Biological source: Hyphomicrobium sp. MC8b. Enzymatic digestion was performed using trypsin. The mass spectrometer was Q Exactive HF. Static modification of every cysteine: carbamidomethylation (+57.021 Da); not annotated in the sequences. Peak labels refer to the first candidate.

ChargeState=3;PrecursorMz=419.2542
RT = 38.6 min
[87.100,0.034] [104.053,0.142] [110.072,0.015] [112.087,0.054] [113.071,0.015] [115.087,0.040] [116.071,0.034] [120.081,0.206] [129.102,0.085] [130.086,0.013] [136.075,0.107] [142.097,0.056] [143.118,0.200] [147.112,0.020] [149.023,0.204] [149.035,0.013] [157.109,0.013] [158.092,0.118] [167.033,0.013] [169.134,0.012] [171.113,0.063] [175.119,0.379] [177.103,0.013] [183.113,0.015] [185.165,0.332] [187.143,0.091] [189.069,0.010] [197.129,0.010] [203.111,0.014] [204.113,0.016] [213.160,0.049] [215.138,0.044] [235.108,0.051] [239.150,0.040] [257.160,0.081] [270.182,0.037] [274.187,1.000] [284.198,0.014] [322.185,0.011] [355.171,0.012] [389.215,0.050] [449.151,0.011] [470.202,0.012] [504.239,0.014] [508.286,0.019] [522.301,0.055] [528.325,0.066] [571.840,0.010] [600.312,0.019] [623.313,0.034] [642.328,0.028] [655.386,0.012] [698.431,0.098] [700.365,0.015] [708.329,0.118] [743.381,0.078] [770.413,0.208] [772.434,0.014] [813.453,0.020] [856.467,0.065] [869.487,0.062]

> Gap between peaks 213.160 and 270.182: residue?
For a gap of 57.022, the match is glycine (G), with residue mass 57.021.

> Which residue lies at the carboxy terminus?
The residue is arginine (R).

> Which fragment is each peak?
{"175.119": "y1", "274.187": "y2", "389.215": "y3", "522.301": "y9 2+", "571.840": "y10 2+", "213.160": "b2", "270.182": "b3", "157.109": "y1-H2O", "158.092": "y1-NH3", "257.160": "y2-NH3", "642.328": "y5-NH3", "743.381": "y6-NH3", "856.467": "y7-NH3", "185.165": "a2", "143.118": "internal GI-CO", "171.113": "internal GI", "187.143": "internal LT-CO", "197.129": "internal LT-H2O", "215.138": "internal LT", "284.198": "internal GIL", "112.087": "R-NH3 immonium"}

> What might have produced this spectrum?
LVGILTNRDVR (near certain, 99%)

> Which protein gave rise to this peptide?
Inosine-5'-monophosphate dehydrogenase (guaB, A0A1I7NJT1, Hyphomicrobium facile), residues 145 to 155 (shared; other genes: 1).

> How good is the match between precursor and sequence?
Referenced to the computed m/z of 419.2542, the error is 0.0 ppm.

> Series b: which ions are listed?
b2 and b3.